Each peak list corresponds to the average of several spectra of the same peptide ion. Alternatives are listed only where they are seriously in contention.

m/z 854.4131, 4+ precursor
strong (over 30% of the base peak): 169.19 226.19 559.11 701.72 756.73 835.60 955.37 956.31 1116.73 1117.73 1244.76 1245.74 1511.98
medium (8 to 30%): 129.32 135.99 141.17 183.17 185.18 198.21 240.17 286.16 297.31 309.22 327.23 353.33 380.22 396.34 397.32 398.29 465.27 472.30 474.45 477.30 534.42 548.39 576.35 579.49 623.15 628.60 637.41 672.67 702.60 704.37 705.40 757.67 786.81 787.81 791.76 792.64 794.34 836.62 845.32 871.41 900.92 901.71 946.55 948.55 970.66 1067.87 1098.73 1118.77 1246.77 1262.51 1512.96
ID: MTEDVQMNDSEPQ[+0.9840]PAASAPAVGAPALSTLHHLK [40%] / MTEDVQMN[+0.9840]DSEPQPAASAPAVGAPALSTLHHLK [30%] / MTEDVQ[+0.9840]MNDSEPQPAASAPAVGAPALSTLHHLK [25%]
The site of the modification is ambiguous.
Assignments (best match): 397.32 = y3 | 477.30 = b4 | 534.42 = y4 | 559.11 = y10²⁺ | 576.35 = b5 | 623.15 = y12²⁺ | 637.41 = y20³⁺ | 672.67 = y13²⁺ | 704.37 = b6 | 756.73 = y15²⁺ | 835.60 = y7 | 836.62 = y7+i | 871.41 = y18²⁺ | 948.55 = y8 | 955.37 = y20²⁺ | 1098.73 = y10-H2O | 1116.73 = y10 | 1117.73 = y10+i | 1244.76 = y12 | 1245.74 = y12+i | 1262.51 = b11-H2O | 1511.98 = y15 | 1512.96 = y15+i

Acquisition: Derived from Zea mays. The peptide ions were fragmented by HCD. Fragment m/z values are accurate only to about 0.5.